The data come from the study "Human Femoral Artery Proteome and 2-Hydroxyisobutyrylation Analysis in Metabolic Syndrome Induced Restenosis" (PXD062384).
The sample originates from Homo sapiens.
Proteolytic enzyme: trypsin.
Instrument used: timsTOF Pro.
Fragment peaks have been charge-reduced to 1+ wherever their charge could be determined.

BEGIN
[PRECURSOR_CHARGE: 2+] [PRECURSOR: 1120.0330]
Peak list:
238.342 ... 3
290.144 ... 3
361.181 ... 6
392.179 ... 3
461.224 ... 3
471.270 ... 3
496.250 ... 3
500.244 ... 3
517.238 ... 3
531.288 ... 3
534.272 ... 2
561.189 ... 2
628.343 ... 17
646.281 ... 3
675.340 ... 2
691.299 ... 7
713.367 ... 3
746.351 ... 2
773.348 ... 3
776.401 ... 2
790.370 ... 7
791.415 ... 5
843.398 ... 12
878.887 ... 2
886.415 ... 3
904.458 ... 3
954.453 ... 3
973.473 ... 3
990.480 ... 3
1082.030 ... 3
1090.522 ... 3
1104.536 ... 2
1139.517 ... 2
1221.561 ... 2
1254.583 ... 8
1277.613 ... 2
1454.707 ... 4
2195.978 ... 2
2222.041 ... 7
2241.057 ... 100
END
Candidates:
1) FASVQGVSLESGSFPSYSAYR	high, 85%
Molecular formula: C101H147N25O33 | Calculated mass: 2238.0593 Da | Error: -3.5 ppm | Cleavages seen: 6 of 20 | Source protein: Collagen alpha-1(XII) chain (COL12A1, Q99715) | Protein positions: 2534-2554 | Measured neutral mass: 2238.051 Da | Specificity: one end was not made by the enzyme | Stretches of unproven order: F1-S8, L9-E10, S11-S13, S16-Y17, S18-R21
Assignments: 843.398 (y7); 990.480 (y8); 496.250 (y4); 1221.561 (y11); 746.351 (y6); 776.401 (b8)